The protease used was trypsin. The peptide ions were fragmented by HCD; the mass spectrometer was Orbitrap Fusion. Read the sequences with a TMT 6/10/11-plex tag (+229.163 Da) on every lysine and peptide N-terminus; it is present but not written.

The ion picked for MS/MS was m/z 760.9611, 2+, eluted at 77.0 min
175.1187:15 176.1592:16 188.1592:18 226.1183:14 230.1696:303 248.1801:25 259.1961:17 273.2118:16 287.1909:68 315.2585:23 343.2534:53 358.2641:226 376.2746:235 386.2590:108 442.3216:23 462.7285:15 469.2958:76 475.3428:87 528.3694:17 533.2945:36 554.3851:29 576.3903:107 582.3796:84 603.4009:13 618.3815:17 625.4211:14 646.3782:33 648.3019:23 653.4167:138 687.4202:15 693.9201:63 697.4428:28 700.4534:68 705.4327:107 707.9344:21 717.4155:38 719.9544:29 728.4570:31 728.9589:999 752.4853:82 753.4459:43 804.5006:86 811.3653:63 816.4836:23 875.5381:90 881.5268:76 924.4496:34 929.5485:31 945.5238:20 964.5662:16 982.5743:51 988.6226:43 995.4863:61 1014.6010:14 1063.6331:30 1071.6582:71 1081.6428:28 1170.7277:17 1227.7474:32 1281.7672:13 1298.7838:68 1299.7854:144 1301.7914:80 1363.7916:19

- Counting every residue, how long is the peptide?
  The peptide is 10 residues long.

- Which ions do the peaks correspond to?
  tag ion	230.1696
a1	259.1961
b1	287.1909
a2	358.2641
y1	376.2746
b2	386.2590
b3-CH4SO	469.2958
y2	475.3428
b3	533.2945
y3	576.3903
b4-CH4SO	582.3796
a4	618.3815
b4	646.3782
b5-CH4SO	653.4167
y4-H2O	687.4202
y4	705.4327
b5	717.4155
parent-CH4SO(2+)	728.9589
b6-CH4SO	752.4853
y5	804.5006
b6	816.4836
y6	875.5381
b7-CH4SO	881.5268
b7	945.5238
b8-CH4SO	982.5743
y7	988.6226
y8-CH4SO	1071.6582
b9-CH4SO	1081.6428
y9-CH4SO	1170.7277

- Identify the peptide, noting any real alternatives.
  1. GVM(ox)LAVETVK (99%)